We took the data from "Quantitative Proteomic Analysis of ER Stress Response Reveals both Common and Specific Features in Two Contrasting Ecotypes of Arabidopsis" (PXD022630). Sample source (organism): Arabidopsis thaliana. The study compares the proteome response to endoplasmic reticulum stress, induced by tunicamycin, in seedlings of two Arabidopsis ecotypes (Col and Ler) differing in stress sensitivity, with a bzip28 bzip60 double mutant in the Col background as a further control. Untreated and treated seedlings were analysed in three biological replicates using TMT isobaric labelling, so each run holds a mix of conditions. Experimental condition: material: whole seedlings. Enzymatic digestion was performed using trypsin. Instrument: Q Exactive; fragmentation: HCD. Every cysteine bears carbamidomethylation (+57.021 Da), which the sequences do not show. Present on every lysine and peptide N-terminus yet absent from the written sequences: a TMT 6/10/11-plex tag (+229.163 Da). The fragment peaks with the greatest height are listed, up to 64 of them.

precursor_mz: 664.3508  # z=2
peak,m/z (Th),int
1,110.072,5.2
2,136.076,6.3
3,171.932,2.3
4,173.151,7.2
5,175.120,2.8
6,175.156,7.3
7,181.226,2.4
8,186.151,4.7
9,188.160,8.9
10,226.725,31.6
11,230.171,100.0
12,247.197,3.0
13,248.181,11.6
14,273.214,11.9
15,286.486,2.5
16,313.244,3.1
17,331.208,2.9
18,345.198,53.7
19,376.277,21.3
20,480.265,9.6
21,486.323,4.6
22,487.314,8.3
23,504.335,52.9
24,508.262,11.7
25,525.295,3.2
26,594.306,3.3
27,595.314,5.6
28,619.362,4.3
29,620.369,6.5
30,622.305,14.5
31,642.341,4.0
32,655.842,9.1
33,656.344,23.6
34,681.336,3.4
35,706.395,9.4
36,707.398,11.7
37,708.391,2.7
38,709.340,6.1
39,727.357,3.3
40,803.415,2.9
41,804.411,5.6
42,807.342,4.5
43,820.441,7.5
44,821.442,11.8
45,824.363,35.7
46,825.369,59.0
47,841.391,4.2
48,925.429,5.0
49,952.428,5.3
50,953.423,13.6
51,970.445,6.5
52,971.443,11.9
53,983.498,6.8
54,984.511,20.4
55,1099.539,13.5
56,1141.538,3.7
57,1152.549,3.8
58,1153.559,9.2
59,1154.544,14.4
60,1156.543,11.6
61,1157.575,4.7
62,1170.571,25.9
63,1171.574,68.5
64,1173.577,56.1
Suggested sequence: DYNSDQK
Probability: 90%
Calculated monoisotopic mass: 1326.6821 Da | Error: +3.7 ppm | Residues whose order the peaks leave open: none
Assignments: 230.17: cleaved tag | 345.20: b1 | 504.34: y2 | 824.36: b5 | 376.28: y1 | 622.31: b3 | 508.26: b2 | 480.27: a2 | 706.40: y4 | 655.84: prec-17(2+) | 487.31: y2-17 | 820.44: y5 | 983.50: y6 | 136.08: Y immonium | 709.34: b4 | 952.43: b6 | 486.32: y2-18 | 807.34: b5-17 | 619.36: y3 | 681.34: a4 | 594.31: a3 | 803.42: y5-17